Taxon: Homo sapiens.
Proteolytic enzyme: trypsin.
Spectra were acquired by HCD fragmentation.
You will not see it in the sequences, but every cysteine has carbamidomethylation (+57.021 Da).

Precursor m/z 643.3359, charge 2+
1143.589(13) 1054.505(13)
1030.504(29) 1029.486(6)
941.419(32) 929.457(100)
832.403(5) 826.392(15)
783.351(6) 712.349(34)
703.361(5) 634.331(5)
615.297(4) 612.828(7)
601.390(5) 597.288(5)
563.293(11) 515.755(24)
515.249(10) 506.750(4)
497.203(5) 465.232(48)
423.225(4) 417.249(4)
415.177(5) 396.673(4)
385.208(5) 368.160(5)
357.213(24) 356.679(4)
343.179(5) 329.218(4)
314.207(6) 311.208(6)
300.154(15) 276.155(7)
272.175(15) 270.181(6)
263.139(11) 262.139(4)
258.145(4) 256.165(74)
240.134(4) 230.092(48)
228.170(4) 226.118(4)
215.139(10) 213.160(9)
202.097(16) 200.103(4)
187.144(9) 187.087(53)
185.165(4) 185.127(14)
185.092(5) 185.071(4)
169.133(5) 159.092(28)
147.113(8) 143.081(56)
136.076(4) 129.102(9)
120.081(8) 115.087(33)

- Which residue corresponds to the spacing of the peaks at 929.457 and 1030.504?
  Gap of 101.047 observed, consistent with residue mass 101.048 for threonine (T).

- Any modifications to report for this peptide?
  Yes. On the peptide: carbamylation on the N-terminus.

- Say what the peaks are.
    147.113 y1
  262.139 y2
  703.361 y6
  832.403 y7
  929.457 y8
  465.232 y8++
  1030.504 y9
  515.755 y9++
  1143.589 y10
  143.081 b1
  256.165 b2
  357.213 b3
  712.349 b6
  129.102 y1-H2O
  343.179 y6-H2O++
  506.750 y9-H2O++
  563.293 y10-H2O++
  115.087 a1
  228.170 a2
  329.218 a3
  634.331 prec-H2O++
  185.127 int. LA
  187.144 int. LT-CO
  215.139 int. LT
  300.154 int. LAD
  597.288 int. PEEQL

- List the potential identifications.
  {"(+43.01)-VLTPEEQLADK": "very high, 99%"}